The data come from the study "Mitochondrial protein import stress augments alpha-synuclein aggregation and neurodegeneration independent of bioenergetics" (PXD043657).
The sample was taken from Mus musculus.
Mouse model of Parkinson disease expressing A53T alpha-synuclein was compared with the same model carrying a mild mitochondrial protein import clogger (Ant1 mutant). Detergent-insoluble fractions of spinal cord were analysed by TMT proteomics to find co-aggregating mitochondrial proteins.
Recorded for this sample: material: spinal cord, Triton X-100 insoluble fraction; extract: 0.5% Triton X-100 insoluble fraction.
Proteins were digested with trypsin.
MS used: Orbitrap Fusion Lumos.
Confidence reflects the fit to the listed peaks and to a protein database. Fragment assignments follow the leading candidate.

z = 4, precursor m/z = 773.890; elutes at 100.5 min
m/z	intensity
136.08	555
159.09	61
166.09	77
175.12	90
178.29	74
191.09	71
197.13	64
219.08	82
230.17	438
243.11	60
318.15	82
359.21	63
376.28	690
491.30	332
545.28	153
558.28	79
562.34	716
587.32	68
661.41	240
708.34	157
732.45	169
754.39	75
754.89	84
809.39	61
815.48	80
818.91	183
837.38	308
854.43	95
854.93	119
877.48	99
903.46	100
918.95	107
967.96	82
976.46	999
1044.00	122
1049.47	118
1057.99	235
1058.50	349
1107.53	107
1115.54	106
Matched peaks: 136.08 [imm. Y], 191.09 [internal M[+15.9949]A-CO], 219.08 [internal M[+15.9949]A], 230.17 [whole tag], 318.15 [internal VM[+15.9949]A], 359.21 [b1], 376.28 [y1], 491.30 [y2], 545.28 [b3], 562.34 [y3], 661.41 [y4], 708.34 [b4], 732.45 [y5], 754.39 [b9²⁺], 754.89 [b9²⁺+i], 809.39 [a5], 815.48 [y6-CH4SO], 818.91 [b10²⁺], 837.38 [b5], 854.43 [b11²⁺], 854.93 [b11²⁺+i], 918.95 [b12²⁺], 967.96 [b13-NH3²⁺], 976.46 [b13²⁺], 1049.47 [b7], 1057.99 [b14²⁺], 1058.50 [b14²⁺+i], 1107.53 [b15²⁺]
Putative peptide: [+229.1629]-EEGYEPDK[+229.1629]TEAEDYVM[+15.9949]AVADK[+229.1629]
Chance of being right: 99%
PTMs: a TMT 6/10/11-plex tag on the N-terminus, a TMT 6/10/11-plex tag on K8, oxidation on M16 and a TMT 6/10/11-plex tag on K21 | Molecular formula: C126[13C]12H213N26[15N]3O48S | Calculated monoisotopic mass: 3091.5152 Da | Share of listed intensity explained: 87% | Protein: Microtubule-associated protein 1B (Map1b, P14873) | Observed mass: 3091.531 Da